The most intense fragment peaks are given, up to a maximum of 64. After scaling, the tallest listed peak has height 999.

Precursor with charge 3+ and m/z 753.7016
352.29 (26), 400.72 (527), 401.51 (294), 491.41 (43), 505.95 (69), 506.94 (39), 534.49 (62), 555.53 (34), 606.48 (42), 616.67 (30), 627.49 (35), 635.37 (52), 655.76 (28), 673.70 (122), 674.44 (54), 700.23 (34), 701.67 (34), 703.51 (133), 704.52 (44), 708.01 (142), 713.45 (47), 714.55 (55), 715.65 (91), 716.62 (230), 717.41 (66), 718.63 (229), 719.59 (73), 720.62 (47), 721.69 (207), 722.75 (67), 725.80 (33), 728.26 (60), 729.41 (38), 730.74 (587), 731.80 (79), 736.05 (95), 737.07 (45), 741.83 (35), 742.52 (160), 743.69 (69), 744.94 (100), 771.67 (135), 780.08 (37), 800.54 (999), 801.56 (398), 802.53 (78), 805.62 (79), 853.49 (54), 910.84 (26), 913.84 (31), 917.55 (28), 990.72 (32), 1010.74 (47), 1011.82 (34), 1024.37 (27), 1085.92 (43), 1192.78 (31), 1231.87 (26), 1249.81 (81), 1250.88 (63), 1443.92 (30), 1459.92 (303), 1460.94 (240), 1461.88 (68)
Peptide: LVDLNYSGQDSGPIPPDSTQR
How sure: confident
Modifications: none
Molecular formula: C96H151N27O36
Bonds covered: 11 of 20
Order not fixed by the main ion series: L1-V2, D3-N5, G8-Q9, D10-S11, P13-I14, S18-R21
Matched peaks: {"800.54": "y7", "730.74": "b14++", "400.72": "y7++", "801.56": "y7 13C", "1459.92": "b14", "1460.94": "b14 13C", "718.63": "b6", "721.69": "b14-H2O++", "771.67": "y15++", "703.51": "y6", "1249.81": "b12", "805.62": "b7", "719.59": "b6 13C", "505.95": "y9++", "1250.88": "b12 13C", "534.49": "y10++", "728.26": "y14++", "1010.74": "y9", "704.52": "y6 13C", "491.41": "y4", "606.48": "y5", "1011.82": "y9 13C", "555.53": "b5", "990.72": "b9", "1192.78": "b11", "1024.37": "y19++"}

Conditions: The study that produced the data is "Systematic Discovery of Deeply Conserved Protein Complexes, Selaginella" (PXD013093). organism=Selaginella moellendorffii. Sample details: run type: fraction series; material: green tissue; extract: native protein extract, size exclusion chromatography; fraction: SEC fraction 33. The enzyme used for digestion was trypsin. Measured on Orbitrap Fusion Lumos. Fragment m/z values are accurate only to about 0.5.